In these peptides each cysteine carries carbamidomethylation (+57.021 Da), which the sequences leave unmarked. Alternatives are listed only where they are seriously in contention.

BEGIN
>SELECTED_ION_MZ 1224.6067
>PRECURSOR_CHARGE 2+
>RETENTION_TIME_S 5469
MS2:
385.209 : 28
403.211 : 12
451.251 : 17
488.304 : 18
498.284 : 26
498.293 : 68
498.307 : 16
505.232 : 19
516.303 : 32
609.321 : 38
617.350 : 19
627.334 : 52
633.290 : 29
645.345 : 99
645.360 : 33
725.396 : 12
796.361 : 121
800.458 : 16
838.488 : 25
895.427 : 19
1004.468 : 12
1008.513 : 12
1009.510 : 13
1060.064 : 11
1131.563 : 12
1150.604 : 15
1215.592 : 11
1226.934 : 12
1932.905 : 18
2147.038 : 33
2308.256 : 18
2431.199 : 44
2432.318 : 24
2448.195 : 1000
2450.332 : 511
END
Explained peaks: {"precursor": 2448.20, "y(6)": 796.36, "b(6)": 645.35, "b(5)-H2O": 498.29, "b(6)-H2O": 627.33, "y(18)": 2147.04, "b(5)": 516.30, "y(5)": 633.29, "b(4)-H2O": 385.21, "a(6)": 617.35, "y(7)": 895.43, "y(4)": 505.23, "y(16)": 1932.91, "a(5)": 488.30, "y(8) iso1": 1009.51, "y(8)": 1008.51, "b(4)": 403.21, "precursor-H2O 2+": 1215.59}
Candidate: TSITIEPSGLYDYLVYQTDNR
Confidence: 0.90
Other possibilities: none found
Mods: none
Error: +5.4 ppm
Intensity explained: 66%
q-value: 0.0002
Order taken from the database: T1-I3, P7-Y13, T18-R21

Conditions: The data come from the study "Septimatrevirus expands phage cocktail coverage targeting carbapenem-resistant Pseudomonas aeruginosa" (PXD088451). Digestion of the proteins employed trypsin. Run on timsTOF HT.